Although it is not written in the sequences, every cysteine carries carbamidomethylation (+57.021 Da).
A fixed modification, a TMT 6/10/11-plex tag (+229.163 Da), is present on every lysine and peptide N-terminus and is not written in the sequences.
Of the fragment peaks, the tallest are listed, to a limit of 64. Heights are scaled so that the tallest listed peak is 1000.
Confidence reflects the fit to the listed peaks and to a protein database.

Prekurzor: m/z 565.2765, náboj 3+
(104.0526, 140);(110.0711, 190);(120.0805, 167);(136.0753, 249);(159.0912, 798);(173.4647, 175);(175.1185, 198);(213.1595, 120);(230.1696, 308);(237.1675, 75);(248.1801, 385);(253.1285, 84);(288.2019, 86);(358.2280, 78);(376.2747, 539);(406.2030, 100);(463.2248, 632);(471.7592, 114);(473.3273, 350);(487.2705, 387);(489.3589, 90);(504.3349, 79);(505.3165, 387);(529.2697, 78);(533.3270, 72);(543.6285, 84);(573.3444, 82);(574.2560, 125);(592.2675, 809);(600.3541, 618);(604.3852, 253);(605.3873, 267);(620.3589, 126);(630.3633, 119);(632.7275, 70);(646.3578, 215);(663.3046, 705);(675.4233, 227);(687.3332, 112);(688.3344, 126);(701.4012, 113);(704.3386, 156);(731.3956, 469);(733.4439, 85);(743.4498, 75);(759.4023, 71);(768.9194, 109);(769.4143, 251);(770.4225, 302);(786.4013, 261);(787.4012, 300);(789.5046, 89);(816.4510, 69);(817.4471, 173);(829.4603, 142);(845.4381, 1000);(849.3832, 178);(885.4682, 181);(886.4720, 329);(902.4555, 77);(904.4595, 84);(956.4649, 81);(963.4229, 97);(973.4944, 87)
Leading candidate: QELMNWAEGGSSR (99%)
Calculated monoisotopic mass: 1692.8093 Da | Error: -0.9 ppm | Matched intensity: 47% | Protein match: Importin N-terminal domain-containing protein (CTHT_0036850, G0S7M4) | Residues: 969-981 | Organism: Chaetomium thermophilum | Observed mass: 1692.808 Da
Interpreted peaks: M immonium (104.0526); W immonium (159.0912); y1 (175.1185); cleaved tag (230.1696); b1 (358.2280); y4 (406.2030); y5 (463.2248); b2 (487.2705); y6-H2O (574.2560); y6 (592.2675); b3 (600.3541); y7 (663.3046); b4 (731.3956); a5 (817.4471); b5 (845.4381); y8 (849.3832); y9 (963.4229)

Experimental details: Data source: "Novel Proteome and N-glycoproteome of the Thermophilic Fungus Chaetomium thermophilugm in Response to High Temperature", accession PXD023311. Source organism: Thermochaetoides thermophila. Sample conditions: strain: CGMCC 3.17990; material: mycelium; medium: CCM medium; time: 3 days growth; temperature: 30, 50 and 55 °C mixed in one TMT set; fraction: 1. The protein sample was treated with trypsin for digestion. Fragment spectra were generated by HCD and measured on Q Exactive Plus.